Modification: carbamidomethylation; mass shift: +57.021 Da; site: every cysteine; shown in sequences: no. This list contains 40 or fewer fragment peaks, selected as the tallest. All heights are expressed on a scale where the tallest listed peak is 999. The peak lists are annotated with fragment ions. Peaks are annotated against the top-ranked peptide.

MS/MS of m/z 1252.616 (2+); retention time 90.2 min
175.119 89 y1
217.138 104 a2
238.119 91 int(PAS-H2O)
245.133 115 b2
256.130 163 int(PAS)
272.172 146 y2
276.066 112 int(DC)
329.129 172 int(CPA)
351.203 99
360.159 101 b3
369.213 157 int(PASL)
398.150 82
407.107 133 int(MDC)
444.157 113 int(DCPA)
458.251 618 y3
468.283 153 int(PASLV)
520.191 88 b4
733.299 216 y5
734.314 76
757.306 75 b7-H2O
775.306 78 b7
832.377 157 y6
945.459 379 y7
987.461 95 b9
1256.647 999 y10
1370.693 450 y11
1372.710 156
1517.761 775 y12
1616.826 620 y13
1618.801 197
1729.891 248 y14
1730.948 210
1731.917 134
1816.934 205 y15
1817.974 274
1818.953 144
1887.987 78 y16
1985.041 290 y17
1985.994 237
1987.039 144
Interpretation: IMDCPASLVFNPTILVCDWPR - 99%
Mods: only the fixed ones
Molecular formula: C112H174N28O31S3
Precursor neutral mass: 2503.217 Da

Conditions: enzyme=trypsin. Fragmentation method: HCD.